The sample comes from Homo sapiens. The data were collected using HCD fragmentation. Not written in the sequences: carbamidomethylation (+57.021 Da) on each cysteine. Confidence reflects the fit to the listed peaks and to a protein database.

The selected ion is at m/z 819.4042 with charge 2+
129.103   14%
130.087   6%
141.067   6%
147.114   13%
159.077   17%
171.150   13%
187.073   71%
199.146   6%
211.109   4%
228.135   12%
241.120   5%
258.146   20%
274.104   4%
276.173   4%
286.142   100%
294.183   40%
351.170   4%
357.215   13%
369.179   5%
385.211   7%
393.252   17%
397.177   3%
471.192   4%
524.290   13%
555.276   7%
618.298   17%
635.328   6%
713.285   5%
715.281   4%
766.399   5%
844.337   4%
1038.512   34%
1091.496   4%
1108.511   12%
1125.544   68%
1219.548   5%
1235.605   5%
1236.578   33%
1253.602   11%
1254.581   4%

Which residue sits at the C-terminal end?
Lysine (K).

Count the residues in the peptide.
It has 15 residues.

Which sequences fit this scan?
GEVVQSGNTNQMVFK, near certain

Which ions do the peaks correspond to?
- 147.114: y1
- 294.183: y2
- 393.252: y3
- 524.290: y4
- 766.399: y6
- 1038.512: y9
- 1125.544: y10
- 1253.602: y11
- 187.073: b2
- 286.142: b3
- 385.211: b4
- 129.103: y1-H2O
- 130.087: y1-NH3
- 276.173: y2-H2O
- 635.328: y5-NH3
- 1108.511: y10-NH3
- 1236.578: y11-NH3
- 618.298: y11-H2O(2+)
- 159.077: a2
- 258.146: a3
- 357.215: a4
- 171.150: int. VV-CO
- 199.146: int. VV
- 228.135: int. VQ

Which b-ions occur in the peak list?
b2, b3 and b4.